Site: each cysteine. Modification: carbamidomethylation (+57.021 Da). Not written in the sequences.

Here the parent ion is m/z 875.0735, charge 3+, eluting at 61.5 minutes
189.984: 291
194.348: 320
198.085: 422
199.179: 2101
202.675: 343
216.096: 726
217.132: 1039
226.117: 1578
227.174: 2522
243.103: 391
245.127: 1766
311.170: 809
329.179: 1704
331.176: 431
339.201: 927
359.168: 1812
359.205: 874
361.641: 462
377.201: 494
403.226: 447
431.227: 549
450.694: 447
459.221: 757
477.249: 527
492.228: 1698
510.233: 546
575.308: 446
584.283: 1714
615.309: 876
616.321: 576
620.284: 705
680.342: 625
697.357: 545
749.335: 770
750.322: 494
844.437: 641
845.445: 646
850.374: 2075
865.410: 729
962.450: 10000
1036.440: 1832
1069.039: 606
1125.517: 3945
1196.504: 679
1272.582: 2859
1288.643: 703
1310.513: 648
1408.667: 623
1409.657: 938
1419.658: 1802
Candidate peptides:
* LLPFNPQLFQNNCGETEQDTEK isolated at M+1 (prob. 25%)
* LLPFNPQLFQN(deam)NCGETEQDTEK (prob. 20%)
* LLPFN(deam)PQLFQNNCGETEQDTEK (prob. 20%)
* LLPFNPQ(deam)LFQNNCGETEQDTEK (prob. 15%)
Observed mass: 2622.199 Da (M+1 peak)
Identified fragments under the best match:
189.984: 291 = none
194.348: 320 = none
198.085: 422 = none
199.179: 2101 = a2
202.675: 343 = none
216.096: 726 = none
217.132: 1039 = none
226.117: 1578 = none
227.174: 2522 = b2
243.103: 391 = none
245.127: 1766 = none
311.170: 809 = none
329.179: 1704 = none
331.176: 431 = none
339.201: 927 = int(PQL)
359.168: 1812 = int(PFN)
359.205: 874 = none
361.641: 462 = none
377.201: 494 = y3
403.226: 447 = none
431.227: 549 = none
450.694: 447 = none
459.221: 757 = none
477.249: 527 = none
492.228: 1698 = y4
510.233: 546 = none
575.308: 446 = none
584.283: 1714 = int(PFNPQ)
615.309: 876 = none
616.321: 576 = none
620.284: 705 = y5
680.342: 625 = none
697.357: 545 = none
749.335: 770 = y6
750.322: 494 = none
844.437: 641 = none
845.445: 646 = none
850.374: 2075 = y7
865.410: 729 = none
962.450: 10000 = none
1036.440: 1832 = y9
1069.039: 606 = none
1125.517: 3945 = none
1196.504: 679 = none
1272.582: 2859 = none
1288.643: 703 = none
1310.513: 648 = y11
1408.667: 623 = none
1409.657: 938 = none
1419.658: 1802 = none

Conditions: This sample is of Homo sapiens origin. Conditions of this sample: material: urine; method: MStern blot, Q Exactive, 75 min gradient, DDA. Proteolysis: trypsin. Precursors were fragmented using HCD.